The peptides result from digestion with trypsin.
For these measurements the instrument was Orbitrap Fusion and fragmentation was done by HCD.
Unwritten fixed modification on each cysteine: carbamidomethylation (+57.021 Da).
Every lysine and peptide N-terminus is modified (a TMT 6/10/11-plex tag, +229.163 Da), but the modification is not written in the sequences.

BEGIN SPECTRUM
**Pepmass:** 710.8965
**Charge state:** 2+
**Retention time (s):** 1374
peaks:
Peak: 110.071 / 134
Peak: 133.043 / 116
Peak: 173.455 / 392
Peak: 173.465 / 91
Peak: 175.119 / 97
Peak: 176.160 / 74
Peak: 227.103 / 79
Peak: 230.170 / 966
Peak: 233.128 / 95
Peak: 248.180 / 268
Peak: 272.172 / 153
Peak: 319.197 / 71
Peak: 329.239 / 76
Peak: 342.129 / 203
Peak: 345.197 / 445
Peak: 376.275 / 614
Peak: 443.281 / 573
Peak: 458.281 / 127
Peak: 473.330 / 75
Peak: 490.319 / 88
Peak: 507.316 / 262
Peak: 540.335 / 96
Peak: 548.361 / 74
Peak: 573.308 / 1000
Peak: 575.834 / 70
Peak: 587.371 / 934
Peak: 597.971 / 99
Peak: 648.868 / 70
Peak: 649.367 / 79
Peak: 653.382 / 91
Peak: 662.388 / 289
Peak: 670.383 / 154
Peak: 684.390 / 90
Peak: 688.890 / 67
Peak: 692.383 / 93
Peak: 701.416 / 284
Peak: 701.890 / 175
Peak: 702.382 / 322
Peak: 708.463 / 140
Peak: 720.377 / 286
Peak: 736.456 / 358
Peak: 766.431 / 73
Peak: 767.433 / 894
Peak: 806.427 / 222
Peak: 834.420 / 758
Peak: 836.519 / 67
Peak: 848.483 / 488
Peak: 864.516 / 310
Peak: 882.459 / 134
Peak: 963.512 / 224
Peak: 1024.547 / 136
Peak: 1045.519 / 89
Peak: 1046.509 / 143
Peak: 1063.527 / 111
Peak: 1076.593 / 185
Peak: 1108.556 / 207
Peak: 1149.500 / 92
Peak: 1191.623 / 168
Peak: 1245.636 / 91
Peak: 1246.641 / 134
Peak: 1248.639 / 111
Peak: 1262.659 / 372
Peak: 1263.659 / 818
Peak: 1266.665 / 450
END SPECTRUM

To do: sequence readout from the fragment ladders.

The precursor sits at m/z 710.8965 with charge 2+, so the neutral mass is 1419.778 Da.

y series, read from the C-terminus, starting from water plus a proton (19.018):
y1 376.275: +357.257 = K(+229.16)
y2 490.319: +114.044 = N
y3 587.371: +97.052 = P
y4 701.416: +114.045 = N
y5 848.483: +147.067 = F
y6 963.512: +115.029 = D
y7 1076.593: +113.081 = L/I
From the last y ion up to MH+: 344.19 = D with the terminal +229.16

The b-ion series, read from the N-terminus, with a start of 1.007 (one proton):
b1 345.197: +344.190 = D with the terminal +229.16
b2 458.281: +113.084 = L/I
b3 573.308: +115.027 = D
b4 720.377: +147.069 = F
b5 834.420: +114.043 = N
b7 1045.519: +211.099 = maybe N + P; order not shown
Step from the last b ion to MH+ less water: 357.26 = K(+229.16)

Spectrum assigned to DLDFNPNK (calc. 1419.776 Da). The steps do not tell L from I, so the letters chosen there are not shown by the ladders.

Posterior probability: 0.99
Assignments: 376.275 (y1) | 490.319 (y2) | 587.371 (y3) | 701.416 (y4) | 848.483 (y5) | 963.512 (y6) | 1076.593 (y7) | 345.197 (b1) | 458.281 (b2) | 573.308 (b3) | 720.377 (b4) | 834.420 (b5) | 1045.519 (b7) | 684.390 (y4-NH3) | 692.383 (a4) | 806.427 (a5) | 701.890 (parent-H2O++) | 702.382 (parent-NH3++) | 230.170 (cleaved tag)
Likely interfering peptide: VNPPVQCPEDPYMK/3 at m/z 711.37, with 443.281 (b2) | 507.316 (y2) | 540.335 (b3) | 670.383 (y3) | 736.456 (b5) | 767.433 (y4) | 864.516 (b6) | 882.459 (y5) | 1024.547 (b7) | 1108.556 (y7)